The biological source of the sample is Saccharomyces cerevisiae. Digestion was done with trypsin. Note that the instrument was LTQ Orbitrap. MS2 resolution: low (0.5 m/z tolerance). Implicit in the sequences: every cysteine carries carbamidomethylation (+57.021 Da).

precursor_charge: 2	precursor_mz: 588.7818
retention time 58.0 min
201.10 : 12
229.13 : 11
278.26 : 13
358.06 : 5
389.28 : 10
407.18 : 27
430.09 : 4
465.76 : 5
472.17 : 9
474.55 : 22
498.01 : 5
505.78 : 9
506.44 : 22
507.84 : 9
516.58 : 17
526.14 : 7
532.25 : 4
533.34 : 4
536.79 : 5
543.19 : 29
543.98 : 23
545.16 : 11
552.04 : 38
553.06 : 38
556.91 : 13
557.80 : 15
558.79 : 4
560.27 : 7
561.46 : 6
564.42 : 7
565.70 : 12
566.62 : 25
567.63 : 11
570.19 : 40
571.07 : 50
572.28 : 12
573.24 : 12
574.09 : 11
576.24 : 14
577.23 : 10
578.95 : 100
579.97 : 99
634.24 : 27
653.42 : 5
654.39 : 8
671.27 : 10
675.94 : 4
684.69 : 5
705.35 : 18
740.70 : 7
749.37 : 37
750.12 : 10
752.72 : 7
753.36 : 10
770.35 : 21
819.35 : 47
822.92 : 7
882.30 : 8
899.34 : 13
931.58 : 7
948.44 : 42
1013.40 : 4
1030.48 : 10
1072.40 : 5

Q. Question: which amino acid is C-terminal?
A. Lysine, written K.

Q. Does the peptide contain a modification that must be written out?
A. No modifications to list.

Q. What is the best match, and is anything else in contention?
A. DLENAQVEMK [99%]

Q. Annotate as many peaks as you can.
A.
- 201.10: a2+
- 229.13: b2+
- 278.26: y2+
- 358.06: b3+
- 407.18: y3+
- 465.76: y8-H2O++
- 472.17: b4+
- 526.14: b5-NH3+
- 543.19: b5+
- 634.24: y5+
- 653.42: b6-H2O+
- 671.27: b6+
- 705.35: y6+
- 753.36: b7-NH3+
- 770.35: b7+
- 819.35: y7+
- 882.30: b8-NH3+
- 899.34: b8+
- 948.44: y8+
- 1013.40: b9-NH3+
- 1030.48: b9+

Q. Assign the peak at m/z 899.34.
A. m/z 899.34 corresponds to b8+, i.e. the first 8 residues (DLENAQVE), charge 1+.

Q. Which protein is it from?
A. Structural maintenance of chromosomes protein 1 (SMC1, P32908), residues 852 to 861.